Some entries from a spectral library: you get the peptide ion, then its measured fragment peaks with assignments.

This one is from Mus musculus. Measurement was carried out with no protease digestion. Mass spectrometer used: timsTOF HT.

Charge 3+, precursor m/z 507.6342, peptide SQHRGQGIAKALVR
217.109	86	?
268.635	102	?
329.221	133	?
329.226	84	y6++
333.677	119	?
347.183	97	?
351.208	192	?
353.156	132	b3+
406.782	79	?
410.113	157	?
418.729	92	?
418.737	156	?
419.124	82	?
419.232	197	?
432.729	159	b8++
434.660	206	?
435.291	115	?
435.939	212	y12+++
458.314	517	y4+
459.312	165	?
468.748	95	?
490.275	104	?
495.956	102	?
497.259	116	?
501.957	433	p-NH3+++
502.629	363	?
502.803	93	?
512.365	109	?
531.288	73	?
532.305	73	?
532.796	80	?
564.325	80	?
566.280	70	b5+
568.309	100	?
573.824	80	?
585.867	96	?
586.395	69	?
586.408	545	y5+
621.362	126	?
624.354	168	b12++
626.939	101	?
632.319	105	?
634.264	125	?
635.879	103	?
641.417	82	?
644.895	77	y12-NH3++
653.402	999	y12++
657.438	359	y6+
667.428	107	?
673.883	94	b13++
684.362	107	?
694.328	87	?
694.341	82	b6+
695.396	137	?
710.367	75	?
720.387	80	?
751.352	111	b7+
765.386	77	?
767.553	110	?
836.450	163	?
848.481	72	?
866.315	75	?
869.923	80	?
936.469	75	?
Reliability: 99%